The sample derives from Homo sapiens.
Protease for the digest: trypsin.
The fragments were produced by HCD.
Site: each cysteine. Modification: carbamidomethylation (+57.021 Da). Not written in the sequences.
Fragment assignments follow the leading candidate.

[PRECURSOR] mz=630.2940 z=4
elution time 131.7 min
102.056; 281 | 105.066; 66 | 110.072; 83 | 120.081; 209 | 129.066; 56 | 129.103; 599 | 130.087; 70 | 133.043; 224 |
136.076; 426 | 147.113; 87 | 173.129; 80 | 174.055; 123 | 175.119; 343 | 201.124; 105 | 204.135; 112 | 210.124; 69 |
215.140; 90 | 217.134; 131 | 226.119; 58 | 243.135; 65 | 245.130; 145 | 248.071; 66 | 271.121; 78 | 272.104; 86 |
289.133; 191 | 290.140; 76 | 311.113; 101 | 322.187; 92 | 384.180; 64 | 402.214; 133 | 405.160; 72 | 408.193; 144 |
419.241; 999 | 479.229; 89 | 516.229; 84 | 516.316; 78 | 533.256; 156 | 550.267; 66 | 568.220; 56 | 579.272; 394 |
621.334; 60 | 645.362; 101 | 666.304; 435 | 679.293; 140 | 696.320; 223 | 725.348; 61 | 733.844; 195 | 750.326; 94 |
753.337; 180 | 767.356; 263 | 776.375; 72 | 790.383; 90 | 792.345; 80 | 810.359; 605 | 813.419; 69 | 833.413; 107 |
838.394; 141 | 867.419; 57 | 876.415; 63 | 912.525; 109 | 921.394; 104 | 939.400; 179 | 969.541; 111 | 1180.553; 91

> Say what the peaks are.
[(419.241, "y3"), (810.359, "y7"), (666.304, "y5"), (136.076, "immonium Y"), (579.272, "y4"), (175.119, "y1"), (102.056, "immonium E"), (767.356, "b6"), (133.043, "immonium C(cam)"), (696.320, "b5"), (120.081, "immonium F"), (733.844, "b13(2+)"), (289.133, "b2"), (753.337, "y6"), (939.400, "y8"), (533.256, "b4"), (245.130, "PF internal"), (408.193, "PFY internal"), (838.394, "b7"), (679.293, "b5-17"), (402.214, "y3-17"), (217.134, "PF-28 internal"), (921.394, "y8-18"), (750.326, "b6-17"), (322.187, "y2"), (1180.553, "y11"), (215.140, "LE-28 internal"), (790.383, "b14(2+)"), (479.229, "PFYA internal"), (272.104, "b2-17"), (516.229, "b4-17"), (792.345, "y7-18"), (271.121, "b2-18"), (290.140, "y4(2+)"), (405.160, "CPF internal"), (210.124, "y3(2+)"), (248.071, "SC internal"), (550.267, "PFYAA internal"), (243.135, "LE internal"), (384.180, "b6(2+)"), (876.415, "y16(2+)"), (129.066, "GA internal"), (568.220, "CPFY internal")]

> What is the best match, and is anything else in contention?
* KCPFYAAEQDKGALEGSSCPFR [0.99]

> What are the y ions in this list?
y1, y2, y3, y4, y5, y6, y7, y8, y11 and y16.

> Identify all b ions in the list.
b2, b4, b5, b6, b7, b13 and b14.

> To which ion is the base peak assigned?
m/z 419.241 = y3; the last 3 residues (PFR), charge 1+.